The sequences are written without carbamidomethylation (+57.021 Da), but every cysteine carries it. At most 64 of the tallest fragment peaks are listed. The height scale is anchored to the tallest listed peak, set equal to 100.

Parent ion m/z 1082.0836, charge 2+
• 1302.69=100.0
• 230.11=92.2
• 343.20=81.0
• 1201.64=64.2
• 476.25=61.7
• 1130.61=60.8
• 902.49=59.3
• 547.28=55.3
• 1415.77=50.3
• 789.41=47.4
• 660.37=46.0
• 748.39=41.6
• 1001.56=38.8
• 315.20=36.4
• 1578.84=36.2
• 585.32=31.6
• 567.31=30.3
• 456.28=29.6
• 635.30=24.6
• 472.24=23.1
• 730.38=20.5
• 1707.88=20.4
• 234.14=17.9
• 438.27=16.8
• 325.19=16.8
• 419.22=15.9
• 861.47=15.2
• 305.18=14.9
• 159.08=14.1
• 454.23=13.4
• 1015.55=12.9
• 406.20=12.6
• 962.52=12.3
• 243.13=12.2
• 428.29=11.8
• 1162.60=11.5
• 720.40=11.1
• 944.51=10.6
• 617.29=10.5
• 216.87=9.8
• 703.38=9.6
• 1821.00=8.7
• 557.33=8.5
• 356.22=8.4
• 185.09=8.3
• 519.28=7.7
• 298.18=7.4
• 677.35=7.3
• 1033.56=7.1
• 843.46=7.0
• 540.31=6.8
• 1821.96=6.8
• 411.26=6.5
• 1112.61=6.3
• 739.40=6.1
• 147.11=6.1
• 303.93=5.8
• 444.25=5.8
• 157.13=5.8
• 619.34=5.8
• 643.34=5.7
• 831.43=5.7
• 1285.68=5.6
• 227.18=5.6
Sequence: SAAILEYLTAEVLELAGNASK (secure, 99%)
PTMs: none
Chemical formula: C96H159N23O33
Backbone bonds with an ion: 19 of 20
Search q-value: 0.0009
Precursor neutral mass: 2162.153 Da
Order taken from the database: S1-A2
Peak identities: {"147.11": "y_1", "159.08": "b_2", "227.18": "int(IL)", "230.11": "b_3", "234.14": "y_2", "243.13": "int(LE)", "305.18": "y_3", "315.20": "a_4", "325.19": "b_4-H2O", "343.20": "b_4", "356.22": "int(ILE)", "406.20": "int(LEY)", "419.22": "y_4", "428.29": "a_5", "438.27": "b_5-H2O", "456.28": "b_5", "476.25": "y_5", "519.28": "int(ILEY)", "547.28": "y_6", "557.33": "a_6", "567.31": "b_6-H2O", "585.32": "b_6", "643.34": "y_7-NH3", "660.37": "y_7", "720.40": "a_7", "730.38": "b_7-H2O", "748.39": "b_7", "789.41": "y_8", "843.46": "b_8-H2O", "861.47": "b_8", "902.49": "y_9", "944.51": "b_9-H2O", "962.52": "b_9", "1001.56": "y_10", "1015.55": "b_10-H2O", "1033.56": "b_10", "1130.61": "y_11", "1162.60": "b_11", "1201.64": "y_12", "1302.69": "y_13", "1415.77": "y_14", "1578.84": "y_15", "1707.88": "y_16"}

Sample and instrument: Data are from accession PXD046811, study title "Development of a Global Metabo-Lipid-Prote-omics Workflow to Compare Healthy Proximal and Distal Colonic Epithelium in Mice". The sample was taken from Mus musculus. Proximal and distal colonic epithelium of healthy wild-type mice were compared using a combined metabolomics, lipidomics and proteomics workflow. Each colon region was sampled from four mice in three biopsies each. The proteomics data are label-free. Sample details: genotype: wild type; health: healthy. For digestion, trypsin was used. Peptides were fragmented with HCD and the spectra were recorded on Q Exactive HF-X.